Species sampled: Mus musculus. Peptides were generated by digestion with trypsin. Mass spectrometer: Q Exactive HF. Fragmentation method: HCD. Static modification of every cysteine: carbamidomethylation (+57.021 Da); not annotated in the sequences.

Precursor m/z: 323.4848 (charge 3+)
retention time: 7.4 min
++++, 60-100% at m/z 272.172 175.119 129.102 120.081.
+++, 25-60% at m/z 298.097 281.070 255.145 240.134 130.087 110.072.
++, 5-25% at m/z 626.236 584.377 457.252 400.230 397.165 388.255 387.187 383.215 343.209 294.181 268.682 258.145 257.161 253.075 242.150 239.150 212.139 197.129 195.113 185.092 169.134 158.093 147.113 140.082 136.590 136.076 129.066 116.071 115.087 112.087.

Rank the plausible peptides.
CHVDGGAPR
P(correct): 99%

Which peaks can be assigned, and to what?
175.119: y1
272.172: y2
136.590: y2++
343.209: y3
400.230: y4
457.252: y5
298.097: b2
397.165: b3
626.236: b6
158.093: y1-NH3
255.145: y2-NH3
129.066: int GA
110.072: imm. H
112.087: imm. R-NH3

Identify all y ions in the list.
y1, y2, y3, y4 and y5.

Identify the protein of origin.
Intercellular adhesion molecule 1 (Icam1, P13597), residues 134 to 142.

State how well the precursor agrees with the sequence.
The calculated m/z equals 323.4837; accordingly, the error equals +3.3 ppm.